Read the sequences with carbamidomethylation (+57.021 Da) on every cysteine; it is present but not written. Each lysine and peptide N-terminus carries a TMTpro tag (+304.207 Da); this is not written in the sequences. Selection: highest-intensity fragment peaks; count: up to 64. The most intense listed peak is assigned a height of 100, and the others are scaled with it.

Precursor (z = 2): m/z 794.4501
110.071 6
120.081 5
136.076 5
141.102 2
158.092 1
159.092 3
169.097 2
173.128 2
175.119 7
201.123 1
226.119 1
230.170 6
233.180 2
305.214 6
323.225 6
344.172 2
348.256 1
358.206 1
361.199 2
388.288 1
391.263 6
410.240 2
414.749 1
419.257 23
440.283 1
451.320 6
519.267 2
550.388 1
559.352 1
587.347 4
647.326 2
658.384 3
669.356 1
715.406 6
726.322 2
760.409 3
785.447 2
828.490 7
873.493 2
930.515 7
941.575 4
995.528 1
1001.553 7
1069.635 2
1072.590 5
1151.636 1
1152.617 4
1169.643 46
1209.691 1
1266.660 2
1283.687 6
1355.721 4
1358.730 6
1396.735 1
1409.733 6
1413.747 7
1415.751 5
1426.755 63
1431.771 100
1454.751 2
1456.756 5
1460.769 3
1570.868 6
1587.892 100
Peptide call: NPAAGLIQSAWR
Confidence in the match: 0.99
PTMs: only the fixed ones | Precursor error: +0.2 ppm | Measured neutral mass: 1586.886 Da | Stretches of unproven order: S9-A10
Fragment matches:
- y1-NH3, 158.092
- immonium W, 159.092
- y1, 175.119
- intact tag, 305.214
- y2-NH3, 344.172
- y2, 361.199
- a1, 391.263
- internal PAAGL, 410.240
- b1, 419.257
- y4, 519.267
- a3, 559.352
- b3, 587.347
- y5, 647.326
- b4, 658.384
- b5, 715.406
- y6, 760.409
- precursor-H2O++, 785.447
- b6, 828.490
- y7, 873.493
- y8, 930.515
- b7, 941.575
- y9, 1001.553
- b8, 1069.635
- y10, 1072.590
- y11-H2O, 1151.636
- y11-NH3, 1152.617
- y11, 1169.643
- b10-H2O, 1209.691
- precursor, 1587.892

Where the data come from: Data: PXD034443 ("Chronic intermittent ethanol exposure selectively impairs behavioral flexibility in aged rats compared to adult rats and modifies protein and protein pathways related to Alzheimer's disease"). The material is from Rattus norvegicus. Proteolysis: trypsin. The peptides were measured on Q Exactive HF.